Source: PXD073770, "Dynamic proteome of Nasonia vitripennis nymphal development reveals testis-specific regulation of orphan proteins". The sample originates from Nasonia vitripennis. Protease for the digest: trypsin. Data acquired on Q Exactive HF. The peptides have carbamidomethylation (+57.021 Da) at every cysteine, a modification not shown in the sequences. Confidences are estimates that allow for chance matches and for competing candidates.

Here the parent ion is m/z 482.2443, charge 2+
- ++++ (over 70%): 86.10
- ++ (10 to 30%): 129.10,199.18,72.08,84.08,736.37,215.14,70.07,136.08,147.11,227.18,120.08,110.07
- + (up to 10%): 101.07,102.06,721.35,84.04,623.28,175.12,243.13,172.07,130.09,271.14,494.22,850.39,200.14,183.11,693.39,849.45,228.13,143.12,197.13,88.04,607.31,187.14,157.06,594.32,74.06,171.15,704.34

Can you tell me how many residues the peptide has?
It has 8 residues.

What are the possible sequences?
IENLSMEK
Reliability: very strong, 99%

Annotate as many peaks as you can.
84.04 (imm E-H2O); 84.08 (imm K-NH3); 86.10 (imm L/I); 102.06 (imm E); 129.10 (y1-H2O); 130.09 (y1-NH3); 147.11 (y1); 215.14 (a2); 243.13 (b2); 494.22 (y4); 607.31 (y5); 721.35 (y6); 850.39 (y7)

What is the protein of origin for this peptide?
GB1/RHD3-type G domain-containing protein (100123659, A0A7M7QWV9), residues 109 to 116.